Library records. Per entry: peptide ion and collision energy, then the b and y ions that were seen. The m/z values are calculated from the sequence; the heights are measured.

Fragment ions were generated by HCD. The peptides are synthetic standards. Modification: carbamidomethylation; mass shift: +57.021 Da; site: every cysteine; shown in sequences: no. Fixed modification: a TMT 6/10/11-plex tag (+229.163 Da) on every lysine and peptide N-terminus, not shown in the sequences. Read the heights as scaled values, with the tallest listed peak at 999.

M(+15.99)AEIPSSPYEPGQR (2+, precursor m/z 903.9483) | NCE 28
457.252 <999> [y4]
690.369 <589> [b4]
1117.527 <589> [y10]
577.285 <330> [b3]
377.206 <190> [b1]
846.410 <160> [y7]
175.119 <130> [y1]
1350.645 <120> [b10]
1230.611 <110> [y11]
448.243 <80> [b2]
961.486 <70> [b7]
1430.691 <70> [y13]
874.454 <50> [b6]
933.442 <40> [y8]
1359.654 <40> [y12]
586.294 <30> [y5]
1020.474 <30> [y9]
303.178 <20> [y2]
559.267 <10> [y10++]
787.422 <10> [b5]

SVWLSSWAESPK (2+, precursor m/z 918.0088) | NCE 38
473.328 <999> [y2]
416.271 <619> [b2]
317.202 <589> [b1]
602.350 <569> [b3]
560.361 <400> [y3]
376.276 <340> [y1]
715.434 <340> [b4]
760.440 <220> [y5]
802.466 <210> [b5]
689.403 <180> [y4]
889.498 <180> [b6]
1120.584 <160> [y8]
946.520 <110> [y6]
1033.552 <110> [y7]
1275.657 <110> [b9]
1146.615 <100> [b8]
1233.668 <70> [y9]
1362.689 <70> [b10]
1075.577 <60> [b7]
1419.747 <60> [y10]

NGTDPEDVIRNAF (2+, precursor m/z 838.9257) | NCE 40
617.309 <999> [b4]
1060.542 <879> [y9]
719.420 <410> [y6]
958.432 <330> [b7]
344.213 <190> [b1]
502.282 <110> [b3]
834.447 <100> [y7]
1057.500 <90> [b8]
401.235 <80> [b2]
507.267 <70> [y4]
620.352 <50> [y5]
843.405 <40> [b6]
166.086 <30> [y1]
663.846 <30> [b10++]
237.123 <20> [y2]

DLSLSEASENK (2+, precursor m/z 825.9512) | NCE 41
345.197 <999> [b1]
545.313 <500> [b3]
458.281 <300> [b2]
376.276 <220> [y1]
490.319 <190> [y2]
658.397 <160> [b4]
745.429 <150> [b5]
874.472 <140> [b6]
706.393 <110> [y4]
777.430 <90> [y5]
619.361 <70> [y3]
945.509 <60> [b7]
993.505 <60> [y7]
906.473 <30> [y6]
1032.541 <30> [b8]
1106.589 <20> [y8]
1161.584 <20> [b9]
1193.621 <20> [y9]
1275.627 <10> [b10]
1306.705 <10> [y10]

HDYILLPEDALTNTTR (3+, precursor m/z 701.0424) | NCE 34
1117.548 <999> [y10]
758.403 <879> [b4]
871.488 <789> [b5]
645.319 <599> [b3]
379.705 <430> [b4++]
559.278 <400> [y10++]
891.453 <390> [y8]
984.572 <330> [b6]
323.163 <300> [b3++]
776.426 <290> [y7]
592.305 <280> [y5]
482.256 <220> [b2]
436.247 <200> [b5++]
1020.496 <200> [y9]
705.389 <190> [y6]
491.257 <100> [y4]
175.119 <70> [y1]
1230.632 <70> [y11]
367.229 <50> [b1]
377.214 <40> [y3]
276.167 <30> [y2]
615.820 <30> [y11++]
241.632 <20> [b2++]
663.351 <20> [b9++]
1343.717 <20> [y12]
492.789 <10> [b6++]

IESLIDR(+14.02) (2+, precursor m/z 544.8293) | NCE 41
189.135 <999> [y1]
559.329 <340> [b3]
672.413 <330> [b4]
472.297 <180> [b2]
746.404 <150> [y6]
900.524 <150> [b6]
343.254 <140> [b1]
617.362 <140> [y5]
785.497 <70> [b5]
304.162 <40> [y2]
530.330 <40> [y4]
417.246 <30> [y3]

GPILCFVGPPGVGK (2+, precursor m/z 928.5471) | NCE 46
497.328 <999> [b3]
287.192 <849> [b1]
610.413 <749> [b4]
770.443 <699> [b5]
433.297 <589> [y2]
686.440 <539> [y5]
384.244 <350> [b2]
783.493 <340> [y6]
376.276 <270> [y1]
840.514 <240> [y7]
917.512 <220> [b6]
589.387 <170> [y4]
532.366 <130> [y3]
1073.602 <80> [b8]
1016.580 <70> [b7]
939.582 <30> [y8]

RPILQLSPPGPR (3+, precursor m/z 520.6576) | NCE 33
519.337 <999> [b7++]
523.299 <789> [y5]
419.279 <569> [b5++]
610.331 <569> [y6]
644.901 <519> [b10++]
723.415 <300> [y7]
262.153 <290> [y5++]
426.246 <280> [y4]
475.821 <260> [b6++]
851.473 <150> [y8]
355.250 <130> [b4++]
567.863 <110> [b8++]
1037.667 <110> [b7]
175.119 <100> [y1]
837.551 <80> [b5]
964.557 <50> [y9]
272.172 <40> [y2]
386.271 <40> [b1]
616.390 <40> [b9++]
709.492 <40> [b4]
950.635 <40> [b6]
298.708 <30> [b3++]

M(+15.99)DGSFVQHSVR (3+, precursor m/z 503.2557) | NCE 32
626.337 <999> [y5]
498.278 <939> [y4]
783.354 <709> [b5]
636.286 <460> [b4]
361.219 <420> [y3]
249.643 <310> [y4++]
725.405 <280> [y6]
175.119 <230> [y1]
882.423 <230> [b6]
363.206 <140> [y6++]
549.254 <90> [b3]
492.233 <80> [b2]
274.187 <70> [y2]
313.672 <70> [y5++]
508.767 <70> [y9++]
1010.481 <70> [b7]
480.257 <60> [y8++]
872.474 <60> [y7]
436.741 <50> [y7++]
566.281 <40> [y10++]
617.790 <20> [b9++]
1131.554 <20> [y10]
377.206 <10> [b1]

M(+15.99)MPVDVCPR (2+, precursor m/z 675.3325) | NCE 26
531.271 <999> [y4]
819.394 <749> [b5]
842.419 <250> [y7]
508.246 <125> [b2]
973.459 <125> [y8]